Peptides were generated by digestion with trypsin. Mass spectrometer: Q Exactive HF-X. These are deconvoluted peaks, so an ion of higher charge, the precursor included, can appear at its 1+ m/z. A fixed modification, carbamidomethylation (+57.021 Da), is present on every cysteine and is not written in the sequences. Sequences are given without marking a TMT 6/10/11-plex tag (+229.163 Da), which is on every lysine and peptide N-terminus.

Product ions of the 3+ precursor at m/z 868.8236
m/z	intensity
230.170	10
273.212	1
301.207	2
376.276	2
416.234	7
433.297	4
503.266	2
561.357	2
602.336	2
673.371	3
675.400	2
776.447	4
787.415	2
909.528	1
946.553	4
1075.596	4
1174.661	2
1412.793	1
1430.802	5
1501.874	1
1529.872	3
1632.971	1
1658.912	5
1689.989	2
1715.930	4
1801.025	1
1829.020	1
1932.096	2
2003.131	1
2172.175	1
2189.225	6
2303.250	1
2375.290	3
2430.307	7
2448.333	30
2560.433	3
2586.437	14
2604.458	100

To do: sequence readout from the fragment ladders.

The precursor is at m/z 868.8236, its charge is 3+, and its neutral mass is 2603.449 Da.

y ions in order from the C-terminus, measured from water plus a proton (19.018):
y1 376.276: +357.258 = K(+229.16)
y2 433.297: +57.021 = G
y3 561.357: +128.060 = Q
y4 675.400: +114.043 = N
y5 776.447: +101.047 = T
y7 946.553: +170.106 = a gap that could be A + V, or G + L/I
y8 1075.596: +129.043 = E
y9 1174.661: +99.065 = V
y11 1632.971: +458.310 = a gap that could be K(+229.16) + T
y12 1689.989: +57.018 = G
y14 1932.096: +242.107 = a gap that could be E + L/I, or N + Q
y15 2003.131: +71.035 = A
y? 2189.225: +186.094 = a gap that could be W, or S + V
What remains between the final y ion and the whole peptide (MH+)? 415.23 = a gap that could be W, or A + D, or E + G, after taking off the terminal +229.16

Start at 1.007 (a proton) and follow the b series from the N-terminus:
b1 301.207: +300.200 = A with the terminal +229.16
b2 416.234: +115.027 = D
b3 503.266: +87.032 = S
b4 602.336: +99.070 = V
b5 673.371: +71.035 = A
b6 787.415: +114.044 = N
b? 1430.802: +643.387 = unidentified residues
b? 1529.872: +99.070 = V
b? 1658.912: +129.040 = E
b? 1715.930: +57.018 = G
b? 1829.020: +113.090 = L/I
b? 2172.175: +343.155 = unidentified residues
Last b ion to whole peptide (MH+, less water): 414.27 = a gap that could be G + K(+229.16)

From b 787.415, y 1689.989 and the neutral mass: 128.06 = Q

The steps fix ADSVANQG[458.310]VEGLTNQGK, where a mass stands for residues that they leave open. L stands for leucine or isoleucine, which have the same mass.

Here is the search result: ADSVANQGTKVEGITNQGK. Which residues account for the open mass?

TK[+229.1629] weighs 458.306, for the gap of 458.310.
Peptide mass: 2603.449 Da (calculated).

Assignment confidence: 0.99
Marked peaks: p 2604.458, intact tag 230.170, b2 416.234, y17 2189.225, b10 1430.802, b12 1658.912, y5 776.447, b13 1715.930, y2 433.297, y7 946.553, y8 1075.596, b11 1529.872, b5 673.371, y12 1689.989, b1 301.207, b3 503.266, b4 602.336, y14 1932.096, y1 376.276, b6 787.415, y3 561.357, y9 1174.661, y4 675.400, b17 2172.175, y15 2003.131, a11 1501.874, b14 1829.020, y13-17 1801.025, a1 273.212, b10-18 1412.793, y13^2+ 909.528, y11 1632.971